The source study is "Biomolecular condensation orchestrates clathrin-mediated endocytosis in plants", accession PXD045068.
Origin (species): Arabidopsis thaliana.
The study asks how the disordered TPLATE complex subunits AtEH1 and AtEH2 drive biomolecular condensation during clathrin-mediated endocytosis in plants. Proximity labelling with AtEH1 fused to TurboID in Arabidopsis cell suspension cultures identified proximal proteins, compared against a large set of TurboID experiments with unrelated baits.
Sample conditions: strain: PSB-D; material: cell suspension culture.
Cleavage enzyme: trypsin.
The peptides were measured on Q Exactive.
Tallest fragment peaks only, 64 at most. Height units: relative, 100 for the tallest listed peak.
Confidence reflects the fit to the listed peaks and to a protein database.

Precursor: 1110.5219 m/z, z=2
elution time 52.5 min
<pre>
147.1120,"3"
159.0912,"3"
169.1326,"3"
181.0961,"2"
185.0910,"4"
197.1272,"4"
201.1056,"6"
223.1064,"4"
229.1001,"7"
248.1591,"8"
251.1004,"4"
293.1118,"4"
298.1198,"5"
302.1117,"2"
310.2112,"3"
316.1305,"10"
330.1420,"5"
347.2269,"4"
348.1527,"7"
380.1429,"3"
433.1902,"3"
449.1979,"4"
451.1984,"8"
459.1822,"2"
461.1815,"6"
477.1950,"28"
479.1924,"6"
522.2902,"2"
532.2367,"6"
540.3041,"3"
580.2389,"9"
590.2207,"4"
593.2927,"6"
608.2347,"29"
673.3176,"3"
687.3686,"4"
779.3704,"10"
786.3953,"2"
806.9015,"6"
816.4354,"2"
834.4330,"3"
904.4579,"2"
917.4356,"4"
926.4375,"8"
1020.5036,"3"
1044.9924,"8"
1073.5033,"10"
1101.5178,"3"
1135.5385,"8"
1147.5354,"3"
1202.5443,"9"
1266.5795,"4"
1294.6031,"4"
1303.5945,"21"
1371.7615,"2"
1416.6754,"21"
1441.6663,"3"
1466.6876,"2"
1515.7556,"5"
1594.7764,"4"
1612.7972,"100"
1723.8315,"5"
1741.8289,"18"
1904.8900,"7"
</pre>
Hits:
1) MPSYEPVLTEFFWDMVTK	very strong
Mods: none
Elemental formula: C105H150N20O29S2
Precursor mass error: -1.2 ppm
Matched intensity: 89%
Backbone bonds with an ion: 16 of 17
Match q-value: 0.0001
Protein match: Inositol-tetrakisphosphate 1-kinase 1 (ITPK1, Q9SBA5)
Residues: 298-315
Species: Arabidopsis thaliana
Precursor neutral mass: 2219.029 Da
Residues whose order the peaks leave open: D14-M15
Interpreted peaks: 147.11 y1; 248.16 y2; 347.23 y3; 593.29 y5; 779.37 y6; 926.44 y7; 1073.50 y8; 1202.54 y9; 1303.59 y10; 1416.68 y11; 1515.76 y12; 1612.80 y13; 806.90 y13^2+; 1741.83 y14; 1904.89 y15; 1044.99 y17^2+; 229.10 b2; 316.13 b3; 479.19 b4; 608.23 b5; 917.44 b8; 1147.54 b10; 1294.60 b11; 1441.67 b12; 1594.78 y13-H2O; 1723.83 y14-H2O; 298.12 b3-H2O; 461.18 b4-H2O; 590.22 b5-H2O; 201.11 a2; 451.20 a4; 580.24 a5; 1101.52 precursor-H2O^2+; 169.13 int(PV-CO); 185.09 int(PS); 197.13 int(PV); 223.11 int(SY-CO); 251.10 int(SY); 293.11 int(YE); 302.11 int(WD); 310.21 int(PVL); 330.14 int(PSY-H2O); 348.15 int(PSY); 380.14 int(SYE); 477.20 int(PSYE); 673.32 int(PSYEPV); 687.37 int(PVLTEF); 159.09 immonium W